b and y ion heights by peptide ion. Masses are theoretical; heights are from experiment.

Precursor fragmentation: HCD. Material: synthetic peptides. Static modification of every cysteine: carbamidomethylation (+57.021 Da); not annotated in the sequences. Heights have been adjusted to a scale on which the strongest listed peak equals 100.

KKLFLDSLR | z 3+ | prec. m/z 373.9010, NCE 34
(129.102 | 28) b2^2
(175.119 | 50) y1
(188.121 | 3) y3^2
(257.197 | 5) b2
(259.178 | 1) b4^2
(288.203 | 23) y2
(370.281 | 4) b3
(375.235 | 87) y3
(490.262 | 100) y4
(496.300 | 2) y8^2
(517.350 | 5) b4
(603.346 | 12) y5
(750.414 | 4) y6
(863.499 | 1) y7

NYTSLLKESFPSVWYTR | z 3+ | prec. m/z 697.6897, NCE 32
(175.119 | 18) y1
(276.167 | 5) y2
(278.114 | 26) b2
(313.158 | 2) y4^2
(379.161 | 7) b3
(439.230 | 20) y3
(454.735 | 37) y7^2
(466.193 | 2) b4
(518.769 | 2) b9^2
(528.269 | 2) y8^2
(579.277 | 3) b5
(625.309 | 53) y4
(692.361 | 7) b6
(700.354 | 10) y11^2
(724.378 | 27) y5
(756.896 | 3) y12^2
(811.410 | 41) y6
(813.438 | 5) y13^2
(820.456 | 1) b7
(856.954 | 6) y14^2
(907.478 | 19) y15^2
(908.462 | 100) y7
(949.499 | 5) b8
(989.009 | 2) y16^2
(1036.531 | 8) b9
(1055.531 | 10) y8
(1142.563 | 19) y9
(1183.599 | 4) b10
(1271.605 | 21) y10
(1399.700 | 7) y11
(1512.785 | 2) y12

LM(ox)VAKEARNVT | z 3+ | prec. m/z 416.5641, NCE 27
(120.066 | 25) y1
(261.127 | 22) b2
(344.689 | 2) b6^2
(360.195 | 8) b3
(409.230 | 18) y7^2
(431.232 | 4) b4
(444.749 | 24) y8^2
(458.258 | 3) b8^2
(489.278 | 5) y4
(494.283 | 78) y9^2
(515.279 | 25) b9^2
(560.315 | 20) y5
(564.813 | 18) b10^2
(567.800 | 100) y10^2
(689.358 | 23) y6
(817.453 | 9) y7
(888.490 | 8) y8

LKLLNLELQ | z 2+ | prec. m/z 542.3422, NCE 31
(147.076 | 100) y1
(242.186 | 10) b2
(260.160 | 50) y2
(355.270 | 7) b3
(389.203 | 3) y3
(468.354 | 10) b4
(469.308 | 3) b8^2
(502.287 | 3) y4
(582.397 | 10) b5
(616.330 | 3) y5
(695.481 | 10) b6
(729.414 | 3) y6
(824.524 | 27) b7
(937.608 | 17) b8

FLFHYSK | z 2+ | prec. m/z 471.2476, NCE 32
(147.113 | 14) y1
(234.145 | 13) y2
(261.160 | 27) b2
(267.637 | 6) y4^2
(341.171 | 15) y5^2
(397.208 | 57) y3
(397.713 | 14) y6^2
(534.267 | 42) y4
(545.287 | 4) b4
(681.336 | 100) y5
(708.350 | 2) b5
(794.420 | 32) y6

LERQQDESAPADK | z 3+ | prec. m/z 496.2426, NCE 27
(147.113 | 6) y1
(215.618 | 16) y4^2
(243.134 | 15) b2
(251.137 | 3) y5^2
(262.140 | 12) y2
(264.150 | 3) b4^2
(294.653 | 1) y6^2
(328.180 | 9) b5^2
(333.177 | 6) y3
(385.693 | 43) b6^2
(399.235 | 5) b3
(430.230 | 100) y4
(450.215 | 18) b7^2
(493.731 | 10) b8^2
(501.267 | 26) y5
(527.294 | 12) b4
(529.249 | 4) b9^2
(588.299 | 77) y6
(622.797 | 54) y11^2
(655.352 | 11) b5
(670.807 | 1) b12^2
(687.318 | 62) y12^2
(717.341 | 25) y7
(770.379 | 16) b6
(832.368 | 17) y8
(899.422 | 7) b7
(986.454 | 4) b8
(1057.491 | 5) b9

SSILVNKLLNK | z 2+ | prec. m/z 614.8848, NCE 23
(261.156 | 33) y2
(288.155 | 33) b3
(401.239 | 33) b4
(471.311 | 67) y8^2
(527.853 | 67) y9^2
(614.351 | 33) b6
(729.462 | 67) y6
(828.530 | 100) y7
(941.614 | 67) y8
(968.614 | 33) b9

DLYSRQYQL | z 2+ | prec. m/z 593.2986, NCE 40
(132.102 | 26) y1
(229.118 | 41) b2
(260.160 | 7) y2
(392.182 | 4) b3
(635.315 | 56) b5
(707.383 | 15) y5
(763.373 | 41) b6
(794.416 | 85) y6
(926.437 | 22) b7
(957.479 | 100) y7
(1054.495 | 11) b8

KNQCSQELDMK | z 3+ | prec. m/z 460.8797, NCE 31
(147.113 | 45) y1
(243.145 | 10) b2
(266.121 | 5) b4^2
(278.153 | 100) y2
(371.204 | 28) b3
(393.180 | 35) y3
(506.264 | 48) y4
(531.234 | 23) b4
(618.266 | 14) b5
(635.307 | 79) y5
(746.325 | 41) b6
(763.365 | 16) y6
(850.398 | 5) y7

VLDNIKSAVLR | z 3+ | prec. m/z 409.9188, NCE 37
(175.119 | 33) y1
(213.160 | 6) b2
(288.203 | 7) y2
(337.221 | 8) y6^2
(387.271 | 7) y3
(393.763 | 2) y7^2
(450.785 | 5) y8^2
(458.309 | 19) y4
(508.298 | 7) y9^2
(527.319 | 4) b10^2
(545.341 | 100) y5
(564.840 | 3) y10^2
(673.436 | 89) y6
(786.520 | 15) y7
(900.562 | 6) y8
(1015.589 | 4) y9

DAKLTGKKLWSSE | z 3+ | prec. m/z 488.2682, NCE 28
(148.060 | 100) y1
(187.071 | 11) b2
(235.092 | 54) y2
(315.166 | 7) b3
(322.124 | 7) y3
(421.758 | 7) b8^2
(428.250 | 18) b4
(478.300 | 14) b9^2
(518.277 | 7) y9^2
(529.298 | 7) b5
(571.340 | 25) b10^2
(574.819 | 14) y10^2
(614.856 | 29) b11^2
(638.867 | 29) y11^2
(658.372 | 36) b12^2
(674.385 | 7) y12^2
(714.414 | 7) b7
(749.383 | 7) y6

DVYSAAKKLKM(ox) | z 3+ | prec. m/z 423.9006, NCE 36
(166.053 | 58) y1
(215.103 | 37) b2
(294.148 | 21) y2
(332.215 | 5) y5^2
(367.733 | 21) y6^2
(403.252 | 42) y7^2
(407.232 | 11) y3
(446.768 | 95) y8^2
(528.299 | 100) y9^2
(535.327 | 16) y4
(663.422 | 11) y5
(734.459 | 16) y6
(805.496 | 16) y7
(892.528 | 11) y8

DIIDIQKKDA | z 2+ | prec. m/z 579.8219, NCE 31
(205.082 | 9) y2
(229.118 | 100) b2
(333.177 | 18) y3
(342.202 | 11) b3
(351.711 | 10) y6^2
(409.224 | 10) y7^2
(457.229 | 27) b4
(461.272 | 20) y4
(465.766 | 100) y8^2
(522.308 | 14) y9^2
(535.298 | 24) b9^2
(570.313 | 7) b5
(589.330 | 20) y5
(702.414 | 30) y6
(817.441 | 73) y7
(930.525 | 43) y8
(954.562 | 6) b8

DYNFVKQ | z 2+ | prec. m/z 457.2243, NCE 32
(147.076 | 31) y1
(275.171 | 100) y2
(279.098 | 22) b2
(374.240 | 31) y3
(393.140 | 19) b3
(521.308 | 21) y4
(540.209 | 7) b4
(635.351 | 45) y5